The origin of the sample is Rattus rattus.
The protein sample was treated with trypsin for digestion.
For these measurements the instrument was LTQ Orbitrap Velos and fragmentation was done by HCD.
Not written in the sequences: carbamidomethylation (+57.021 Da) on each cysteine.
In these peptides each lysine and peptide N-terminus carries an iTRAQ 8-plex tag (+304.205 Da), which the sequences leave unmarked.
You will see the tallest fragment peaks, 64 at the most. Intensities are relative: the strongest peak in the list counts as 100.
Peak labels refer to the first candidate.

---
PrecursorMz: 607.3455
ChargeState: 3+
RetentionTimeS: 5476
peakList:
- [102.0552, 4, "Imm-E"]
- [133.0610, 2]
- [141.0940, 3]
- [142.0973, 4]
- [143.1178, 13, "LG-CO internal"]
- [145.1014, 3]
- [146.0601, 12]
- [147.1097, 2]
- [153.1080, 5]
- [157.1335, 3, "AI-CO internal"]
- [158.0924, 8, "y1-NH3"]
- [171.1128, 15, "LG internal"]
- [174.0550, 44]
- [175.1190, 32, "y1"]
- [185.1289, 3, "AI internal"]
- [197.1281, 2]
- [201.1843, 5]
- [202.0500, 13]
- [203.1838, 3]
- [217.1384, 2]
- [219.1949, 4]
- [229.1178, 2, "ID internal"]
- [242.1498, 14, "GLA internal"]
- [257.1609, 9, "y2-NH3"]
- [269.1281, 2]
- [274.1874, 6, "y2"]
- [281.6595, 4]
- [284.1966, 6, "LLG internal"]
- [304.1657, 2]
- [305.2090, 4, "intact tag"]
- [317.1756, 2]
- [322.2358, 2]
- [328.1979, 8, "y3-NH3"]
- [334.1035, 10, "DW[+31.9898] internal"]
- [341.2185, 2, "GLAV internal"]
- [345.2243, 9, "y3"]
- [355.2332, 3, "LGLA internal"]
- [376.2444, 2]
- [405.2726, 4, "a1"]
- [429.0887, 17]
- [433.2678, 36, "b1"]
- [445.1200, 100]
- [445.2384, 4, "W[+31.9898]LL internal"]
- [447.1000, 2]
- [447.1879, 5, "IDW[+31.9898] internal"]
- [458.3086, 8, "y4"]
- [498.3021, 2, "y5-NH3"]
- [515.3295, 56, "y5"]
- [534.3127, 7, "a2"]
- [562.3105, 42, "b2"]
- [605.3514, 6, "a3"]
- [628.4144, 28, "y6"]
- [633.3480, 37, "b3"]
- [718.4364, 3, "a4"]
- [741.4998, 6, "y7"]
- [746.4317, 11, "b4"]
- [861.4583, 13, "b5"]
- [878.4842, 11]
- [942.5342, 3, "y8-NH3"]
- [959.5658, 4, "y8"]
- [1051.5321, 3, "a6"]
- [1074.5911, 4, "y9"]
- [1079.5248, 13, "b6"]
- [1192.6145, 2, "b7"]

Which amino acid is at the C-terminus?
R, arginine.

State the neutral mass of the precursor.
The m/z less the proton mass (1.00728), all multiplied by 3, is 1819.015 Da.

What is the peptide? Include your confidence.
QEAIDW[+31.9898]LLGLAVR - 90%

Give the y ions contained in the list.
y1, y2, y3, y4, y5, y6, y7, y8 and y9.